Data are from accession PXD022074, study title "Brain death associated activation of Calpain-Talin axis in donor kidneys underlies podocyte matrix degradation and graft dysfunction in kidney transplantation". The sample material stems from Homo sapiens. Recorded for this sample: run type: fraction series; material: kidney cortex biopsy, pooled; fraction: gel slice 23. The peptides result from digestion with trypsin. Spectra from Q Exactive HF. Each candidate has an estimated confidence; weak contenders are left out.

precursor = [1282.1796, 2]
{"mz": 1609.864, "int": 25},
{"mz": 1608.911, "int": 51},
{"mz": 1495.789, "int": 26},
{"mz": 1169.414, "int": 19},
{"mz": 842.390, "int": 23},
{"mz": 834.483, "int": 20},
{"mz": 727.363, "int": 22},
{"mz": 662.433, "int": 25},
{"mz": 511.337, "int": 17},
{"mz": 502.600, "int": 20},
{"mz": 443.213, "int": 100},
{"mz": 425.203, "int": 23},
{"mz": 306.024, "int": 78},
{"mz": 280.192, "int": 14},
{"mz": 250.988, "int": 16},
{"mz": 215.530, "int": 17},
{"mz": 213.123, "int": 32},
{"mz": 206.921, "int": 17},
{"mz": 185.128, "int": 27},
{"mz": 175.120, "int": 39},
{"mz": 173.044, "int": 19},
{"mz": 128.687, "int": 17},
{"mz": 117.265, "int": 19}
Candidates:
  (+26.02)-SVTELNGDIITNTMTLGDIVFKR 40%
Measured neutral mass: 2562.345 Da
Peak labels: 443.213 [b4], 175.120 [y1], 213.123 [b2], 185.128 [a2], 1495.789 [y13], 662.433 [y5], 842.390 [b8], 425.203 [b4-H2O], 727.363 [b7], 834.483 [y7]